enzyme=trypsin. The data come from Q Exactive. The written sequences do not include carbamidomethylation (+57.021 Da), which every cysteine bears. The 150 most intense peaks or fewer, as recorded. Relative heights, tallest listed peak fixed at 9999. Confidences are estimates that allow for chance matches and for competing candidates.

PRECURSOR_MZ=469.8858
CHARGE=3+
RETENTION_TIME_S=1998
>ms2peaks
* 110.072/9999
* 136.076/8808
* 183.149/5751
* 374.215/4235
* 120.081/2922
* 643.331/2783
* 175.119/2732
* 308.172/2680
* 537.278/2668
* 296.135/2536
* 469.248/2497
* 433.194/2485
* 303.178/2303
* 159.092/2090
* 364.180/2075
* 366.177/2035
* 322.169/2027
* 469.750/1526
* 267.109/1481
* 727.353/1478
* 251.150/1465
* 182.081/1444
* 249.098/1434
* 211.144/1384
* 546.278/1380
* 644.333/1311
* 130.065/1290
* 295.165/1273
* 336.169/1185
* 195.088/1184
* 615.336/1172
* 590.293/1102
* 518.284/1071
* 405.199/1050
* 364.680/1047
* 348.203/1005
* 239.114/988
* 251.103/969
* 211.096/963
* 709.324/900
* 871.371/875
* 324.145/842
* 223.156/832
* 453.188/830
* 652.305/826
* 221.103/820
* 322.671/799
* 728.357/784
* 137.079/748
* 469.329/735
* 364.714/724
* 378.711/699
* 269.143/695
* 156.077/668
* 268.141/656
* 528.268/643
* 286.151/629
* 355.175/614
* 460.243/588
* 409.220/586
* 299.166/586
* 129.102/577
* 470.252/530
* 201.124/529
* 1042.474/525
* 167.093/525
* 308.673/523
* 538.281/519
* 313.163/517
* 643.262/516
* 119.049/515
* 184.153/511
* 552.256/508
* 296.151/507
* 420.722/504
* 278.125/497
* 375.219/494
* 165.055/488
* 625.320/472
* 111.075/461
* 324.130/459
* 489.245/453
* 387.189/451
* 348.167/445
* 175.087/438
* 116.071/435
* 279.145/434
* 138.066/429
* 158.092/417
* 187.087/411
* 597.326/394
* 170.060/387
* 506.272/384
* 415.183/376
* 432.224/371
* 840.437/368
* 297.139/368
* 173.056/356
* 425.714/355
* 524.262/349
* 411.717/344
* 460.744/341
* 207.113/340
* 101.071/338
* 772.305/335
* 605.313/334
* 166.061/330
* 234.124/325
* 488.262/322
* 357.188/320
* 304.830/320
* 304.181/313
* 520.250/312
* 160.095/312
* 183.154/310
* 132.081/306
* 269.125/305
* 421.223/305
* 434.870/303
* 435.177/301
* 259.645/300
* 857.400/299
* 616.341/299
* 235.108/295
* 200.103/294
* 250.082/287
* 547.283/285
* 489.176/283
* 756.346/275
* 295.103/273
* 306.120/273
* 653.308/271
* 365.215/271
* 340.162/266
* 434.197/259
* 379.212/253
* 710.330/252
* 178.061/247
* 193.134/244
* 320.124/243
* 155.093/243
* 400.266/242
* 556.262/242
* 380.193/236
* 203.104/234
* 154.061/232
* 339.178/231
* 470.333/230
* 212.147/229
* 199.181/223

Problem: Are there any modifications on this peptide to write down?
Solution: Modifications to report: none.

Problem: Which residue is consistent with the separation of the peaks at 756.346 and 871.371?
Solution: The two peaks differ by 115.025; this matches aspartate (D), residue mass 115.027.

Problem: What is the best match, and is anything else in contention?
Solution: VEHWFGDYAQR - 0.99

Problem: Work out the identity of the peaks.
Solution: immonium Q 101.07, immonium H 110.07, immonium H isotope 111.08, immonium F 120.08, immonium Y 136.08, immonium Y isotope 137.08, y1-NH3 158.09, immonium W 159.09, immonium W isotope 160.10, y1 175.12, a2 201.12, y4++ 269.14, y2-NH3 286.15, y2 303.18, y2 isotope 304.18, internal FGD 320.12, b3-H2O 348.17, y3-NH3 357.19, b3 366.18, y3 374.22, y3 isotope 375.22, internal EHW-H2O 435.18, internal EHW 453.19, y4-NH3 520.25, a4 524.26, y4 537.28, y4 isotope 538.28, b4 552.26, y5 652.31, y5 isotope 653.31, y6 709.32, y6 isotope 710.33, a6 728.36, b6 756.35, b7 871.37, y8 1042.47